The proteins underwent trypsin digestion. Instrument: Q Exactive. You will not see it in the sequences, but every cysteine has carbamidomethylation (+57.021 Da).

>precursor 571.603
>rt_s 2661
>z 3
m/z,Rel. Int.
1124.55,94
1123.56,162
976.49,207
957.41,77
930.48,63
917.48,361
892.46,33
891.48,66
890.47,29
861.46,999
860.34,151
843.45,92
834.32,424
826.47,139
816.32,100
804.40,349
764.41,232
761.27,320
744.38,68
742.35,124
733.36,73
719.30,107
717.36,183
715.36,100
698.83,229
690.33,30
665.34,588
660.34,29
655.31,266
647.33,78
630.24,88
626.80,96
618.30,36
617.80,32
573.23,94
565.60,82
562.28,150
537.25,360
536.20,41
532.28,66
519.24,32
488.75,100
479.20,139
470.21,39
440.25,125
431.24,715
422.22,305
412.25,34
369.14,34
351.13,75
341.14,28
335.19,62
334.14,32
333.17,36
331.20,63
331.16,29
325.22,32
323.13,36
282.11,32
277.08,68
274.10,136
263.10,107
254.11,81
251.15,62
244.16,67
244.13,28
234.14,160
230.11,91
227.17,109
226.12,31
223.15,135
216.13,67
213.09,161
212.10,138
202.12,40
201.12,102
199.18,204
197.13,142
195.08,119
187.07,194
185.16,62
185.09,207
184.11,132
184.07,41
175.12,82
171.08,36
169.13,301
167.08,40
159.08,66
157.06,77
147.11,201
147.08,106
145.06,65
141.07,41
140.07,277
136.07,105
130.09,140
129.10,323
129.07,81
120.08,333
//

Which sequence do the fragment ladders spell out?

The precursor is at m/z 571.603, its charge is 3+, and its neutral mass is 1711.787 Da.

With water plus a proton (19.018) as the starting point, the y ladder from the C-terminus reads:
y1 147.11: +128.09 = K
y2 234.14: +87.03 = S
y3 335.19: +101.05 = T
y4 422.22: +87.03 = S
y5 537.25: +115.03 = D
y6 665.34: +128.09 = K
y7 764.41: +99.07 = V
y8 861.46: +97.05 = P
y9 976.49: +115.03 = D
y10 1123.56: +147.07 = F
MH+ - last y ion: 589.23 = a gap of unknown composition

These singly charged ions give only part of the sequence: <gap 589.23>FDPVKDSTSK.

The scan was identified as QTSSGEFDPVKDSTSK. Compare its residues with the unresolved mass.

Gap 589.23 -> QTSSGE (589.234)
The whole peptide comes to 1711.790 Da, against 1711.787 measured.

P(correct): 99%
Matched peaks:
F immonium	120.08
y1-H2O	129.10
y1-NH3	130.09
SG internal	145.06
y1	147.11
PV-CO internal	169.13
PV internal	197.13
a2	202.12
b2-H2O	212.10
b2-NH3	213.09
y2-H2O	216.13
b2	230.11
y2	234.14
KD internal	244.13
FD internal	263.10
SGE internal	274.10
PVK internal	325.22
KDS internal	331.16
y6^2+	333.17
GEF internal	334.14
y3	335.19
y4	422.22
y8^2+	431.24
DPVK internal	440.25
y9^2+	488.75
y5-H2O	519.24
y5	537.25
y10^2+	562.28
prec-H2O^3+	565.60
y11-H2O^2+	617.80
y11-H2O^2+ isotope	618.30
y11^2+	626.80
y6-H2O	647.33
y12^2+	655.31
y6	665.34
y13^2+	698.83
b7-H2O	719.30
y14^2+	742.35
y7	764.41
b8-H2O	834.32
y8-H2O	843.45
y8	861.46
y9	976.49
y10	1123.56
Likely also present: ADPVMCCYK/2 at m/z 572.24, with b2 187.07, y3 470.21, y4 630.24, y5 761.27, y6 860.34